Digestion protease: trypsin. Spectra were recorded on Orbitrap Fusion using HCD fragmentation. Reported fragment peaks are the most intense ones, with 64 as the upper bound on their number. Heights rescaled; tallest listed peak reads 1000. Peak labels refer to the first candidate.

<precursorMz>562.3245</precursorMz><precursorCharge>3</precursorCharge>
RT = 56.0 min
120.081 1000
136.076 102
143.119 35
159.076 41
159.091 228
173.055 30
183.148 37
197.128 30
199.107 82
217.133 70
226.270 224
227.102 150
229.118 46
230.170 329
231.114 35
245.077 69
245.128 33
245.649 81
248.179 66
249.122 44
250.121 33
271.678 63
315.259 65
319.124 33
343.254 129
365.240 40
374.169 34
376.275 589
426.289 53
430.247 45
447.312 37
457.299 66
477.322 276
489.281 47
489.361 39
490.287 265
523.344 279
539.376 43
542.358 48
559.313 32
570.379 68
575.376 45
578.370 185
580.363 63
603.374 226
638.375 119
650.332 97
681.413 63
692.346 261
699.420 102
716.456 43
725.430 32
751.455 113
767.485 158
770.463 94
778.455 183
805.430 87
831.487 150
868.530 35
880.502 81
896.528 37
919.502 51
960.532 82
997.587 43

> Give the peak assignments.
y1 376.275 | y2 477.322 | y3 578.370 | y4 725.430 | b1 343.254 | b2 490.287 | b3 603.374 | b4 716.456 | b5 831.487 | b6 960.532 | b2-CH4SO 426.289 | b3-CH4SO 539.376 | b5-CH4SO 767.485 | b6-CH4SO 896.528 | a1 315.259 | a3 575.376 | internal LD 229.118 | internal FT-H2O 231.114 | internal DE 245.077 | internal FT 249.122 | Imm-F 120.081 | tag ion 230.170

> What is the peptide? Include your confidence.
(+229.16)-IM(+15.99)LLDEFTTK(+229.16) 0.99

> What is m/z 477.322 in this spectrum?
That peak, m/z 477.322, is y2: the last 2 residues (TK), charge 1+.

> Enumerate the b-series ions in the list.
b1, b2, b3, b4, b5 and b6.

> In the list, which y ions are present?
y1, y2, y3 and y4.

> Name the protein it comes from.
Syntaxin-binding protein 3 (STXBP3, O00186), residues 34 to 43.